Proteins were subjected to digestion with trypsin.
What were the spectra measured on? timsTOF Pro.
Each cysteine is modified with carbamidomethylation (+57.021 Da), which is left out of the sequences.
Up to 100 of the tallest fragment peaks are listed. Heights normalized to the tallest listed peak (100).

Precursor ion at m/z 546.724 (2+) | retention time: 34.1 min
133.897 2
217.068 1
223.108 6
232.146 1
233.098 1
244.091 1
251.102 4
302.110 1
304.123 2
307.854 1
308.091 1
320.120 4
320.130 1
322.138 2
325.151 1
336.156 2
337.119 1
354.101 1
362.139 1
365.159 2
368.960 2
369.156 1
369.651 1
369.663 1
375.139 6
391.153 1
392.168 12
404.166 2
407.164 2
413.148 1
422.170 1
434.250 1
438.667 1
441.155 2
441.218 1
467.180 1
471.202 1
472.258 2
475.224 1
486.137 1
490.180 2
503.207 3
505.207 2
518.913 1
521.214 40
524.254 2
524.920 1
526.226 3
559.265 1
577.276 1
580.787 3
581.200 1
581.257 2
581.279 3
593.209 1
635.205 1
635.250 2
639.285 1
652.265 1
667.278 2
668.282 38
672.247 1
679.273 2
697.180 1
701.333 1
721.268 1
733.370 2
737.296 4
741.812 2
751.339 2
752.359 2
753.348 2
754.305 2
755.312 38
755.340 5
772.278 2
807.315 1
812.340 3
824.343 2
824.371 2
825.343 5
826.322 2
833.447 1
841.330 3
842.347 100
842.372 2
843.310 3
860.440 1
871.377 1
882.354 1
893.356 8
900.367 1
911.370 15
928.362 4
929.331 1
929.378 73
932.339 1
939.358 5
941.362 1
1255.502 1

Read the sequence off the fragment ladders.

The precursor at m/z 546.724 with charge 2+ has a neutral mass of 1091.433 Da.

y fragments, read from the C-terminus, starting with one water and one proton (19.018):
y? 392.168: +373.150 = a stretch that the mass alone does not identify
y? 521.214: +129.046 = E
y? 668.282: +147.068 = F
y? 755.312: +87.030 = S
y? 842.347: +87.035 = S
y? 929.378: +87.031 = S
From the last y ion up to MH+: 163.06 = Y

Combined: YSSSFE[373.150 Da]. These steps give only the mass of each gap.

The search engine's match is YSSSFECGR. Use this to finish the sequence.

373.150 = C[Carbamidomethyl]GR (calculated 373.153)
Its calculated mass is 1091.434 Da, and the precursor gives 1091.433.

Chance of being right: 99%
Assigned peaks: 223.108 [a2]; 251.102 [b2]; 322.138 [internal SSF]; 369.156 [y6-H2O²⁺]; 369.651 [y6-NH3²⁺]; 392.168 [y3]; 503.207 [y4-H2O]; 521.214 [y4]; 668.282 [y5]; 737.296 [y6-H2O]; 755.312 [y6]; 824.343 [y7-H2O]; 842.347 [y7]; 911.370 [y8-H2O]; 929.378 [y8]